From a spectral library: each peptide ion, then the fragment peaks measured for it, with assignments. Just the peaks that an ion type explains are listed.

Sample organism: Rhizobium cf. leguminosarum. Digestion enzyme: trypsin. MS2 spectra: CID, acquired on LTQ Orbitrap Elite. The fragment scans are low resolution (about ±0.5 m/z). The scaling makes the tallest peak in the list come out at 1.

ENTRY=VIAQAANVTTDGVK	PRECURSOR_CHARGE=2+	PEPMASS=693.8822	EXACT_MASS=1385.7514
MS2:
peak(283.98, 0.08) b3; peak(302.93, 0.11) y3; peak(412.02, 0.16) b4; peak(455.10, 0.12) a5; peak(466.04, 0.12) b5-NH3;
peak(483.14, 0.25) b5; peak(519.04, 0.23) y5; peak(552.21, 0.16) y11(2+); peak(554.11, 0.20) b6; peak(555.21, 0.07) b6 isotope;
peak(587.60, 0.64) y12(2+); peak(602.08, 0.07) y6-H2O; peak(620.10, 0.81) y6; peak(621.12, 0.14) y6 isotope; peak(644.13, 0.07) y13(2+);
peak(668.20, 0.14) b7; peak(684.70, 0.10) precursor-H2O(2+); peak(719.21, 0.28) y7; peak(720.15, 0.06) y7 isotope; peak(750.19, 0.12) b8-NH3;
peak(767.27, 0.27) b8; peak(768.21, 0.11) b8 isotope; peak(833.29, 0.58) y8; peak(834.26, 0.28) y8 isotope; peak(868.24, 0.09) b9;
peak(904.33, 0.93) y9; peak(905.35, 0.40) y9 isotope; peak(951.28, 0.08) b10-H2O; peak(958.30, 0.07) y10-NH3; peak(975.34, 1.00) y10;
peak(976.30, 0.38) y10 isotope; peak(1084.40, 0.08) b11; peak(1086.32, 0.06) y11-NH3; peak(1103.39, 0.27) y11; peak(1104.29, 0.08) y11 isotope;
peak(1157.45, 0.10) y12-NH3; peak(1174.40, 0.67) y12; peak(1175.46, 0.23) y12 isotope; peak(1240.46, 0.25) b13; peak(1241.44, 0.17) b13 isotope
$$$$
Posterior probability: 0.99

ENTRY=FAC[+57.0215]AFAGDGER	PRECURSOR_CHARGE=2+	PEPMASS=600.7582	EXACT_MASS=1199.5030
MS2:
peak(200.98, 0.04) b2-H2O; peak(218.92, 0.04) b2; peak(361.03, 0.21) b3-H2O or y3; peak(379.00, 0.24) b3; peak(422.02, 0.06) a4;
peak(450.02, 0.21) b4; peak(451.00, 0.03) b4 isotope; peak(476.04, 0.09) y4; peak(492.11, 1.00) y9(2+); peak(533.16, 0.74) y5;
peak(534.16, 0.18) y5 isotope; peak(569.18, 0.15) a5; peak(579.20, 0.03) b5-H2O; peak(587.20, 0.19) y6-NH3; peak(591.54, 0.18) precursor-H2O(2+);
peak(604.18, 0.21) y6; peak(605.19, 0.08) y6 isotope; peak(640.22, 0.03) a6; peak(668.19, 0.58) b6; peak(669.19, 0.15) b6 isotope;
peak(725.20, 0.04) b7; peak(751.21, 0.64) y7; peak(752.20, 0.14) y7 isotope; peak(822.28, 0.35) y8; peak(823.29, 0.15) y8 isotope;
peak(840.33, 0.05) b8; peak(982.36, 0.21) y9; peak(983.38, 0.10) y9 isotope
$$$$
Posterior probability: 0.99

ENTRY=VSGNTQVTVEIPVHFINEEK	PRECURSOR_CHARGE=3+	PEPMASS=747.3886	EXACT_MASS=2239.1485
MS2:
peak(613.10, 0.41) y10(2+) or b12(2+); peak(678.20, 0.12) y11(2+); peak(778.26, 0.45) y13(2+); peak(827.32, 0.53) y14(2+); peak(891.83, 0.30) y15(2+);
peak(916.42, 0.11) y7; peak(941.86, 0.34) y16(2+); peak(999.21, 0.21) y17(2+); peak(1027.88, 1.00) y18(2+); peak(1071.38, 0.53) y19(2+);
peak(1112.39, 0.23) y9; peak(1113.30, 0.21) y9 isotope
$$$$
Posterior probability: 0.99

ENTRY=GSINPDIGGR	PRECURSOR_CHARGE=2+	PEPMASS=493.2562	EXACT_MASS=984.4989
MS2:
peak(231.94, 0.02) y2; peak(239.93, 0.15) b3-H2O; peak(257.95, 0.06) b3; peak(289.01, 0.15) y3; peak(344.08, 0.02) a4;
peak(354.10, 0.06) b4-H2O; peak(364.60, 0.16) y7(2+); peak(372.03, 0.34) b4; peak(373.03, 0.05) b4 isotope; peak(402.16, 0.04) y4;
peak(421.18, 0.26) y8(2+); peak(484.20, 0.20) precursor-H2O(2+); peak(517.17, 0.03) y5; peak(567.26, 0.02) b6-NH3; peak(584.20, 0.02) b6;
peak(614.22, 1.00) y6; peak(615.28, 0.23) y6 isotope; peak(680.34, 0.06) b7-NH3; peak(681.34, 0.02) b7-NH3 isotope; peak(697.35, 0.06) b7;
peak(728.36, 0.33) y7; peak(729.36, 0.10) y7 isotope
$$$$
Posterior probability: 0.99

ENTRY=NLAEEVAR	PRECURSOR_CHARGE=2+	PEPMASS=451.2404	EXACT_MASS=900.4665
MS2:
peak(174.91, 0.02) y1; peak(199.92, 0.27) a2; peak(210.91, 0.02) b2-NH3; peak(227.87, 0.31) b2; peak(245.92, 0.04) y2;
peak(299.00, 0.14) b3; peak(345.04, 0.04) y3; peak(394.10, 0.04) y7(2+); peak(428.04, 0.06) b4; peak(442.14, 0.51) precursor-H2O(2+);
peak(474.17, 0.10) y4; peak(557.17, 0.02) b5; peak(603.20, 0.32) y5; peak(604.14, 0.04) y5 isotope; peak(674.22, 1.00) y6;
peak(675.16, 0.13) y6 isotope
$$$$
Posterior probability: 0.99

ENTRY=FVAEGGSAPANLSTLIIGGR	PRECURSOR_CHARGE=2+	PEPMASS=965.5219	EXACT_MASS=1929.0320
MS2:
peak(402.09, 0.11) y4; peak(515.23, 0.07) y5; peak(628.29, 0.08) y6; peak(630.24, 0.06) b7-H2O; peak(701.20, 0.13) b8-H2O;
peak(719.13, 0.12) b8; peak(729.30, 0.06) y7; peak(816.37, 0.15) y8 or b9; peak(842.30, 0.06) y18(2+); peak(1043.46, 0.07) y10;
peak(1114.47, 0.27) b12 or y11; peak(1211.64, 1.00) y12; peak(1212.62, 0.40) y12 isotope; peak(1282.72, 0.21) y13; peak(1283.78, 0.04) y13 isotope;
peak(1369.61, 0.09) y14; peak(1426.78, 0.07) y15; peak(1483.80, 0.07) y16; peak(1484.78, 0.04) y16 isotope; peak(1510.68, 0.07) b16-H2O;
peak(1528.65, 0.06) b16; peak(1529.73, 0.06) b16 isotope; peak(1623.74, 0.05) b17-H2O
$$$$
Posterior probability: 0.99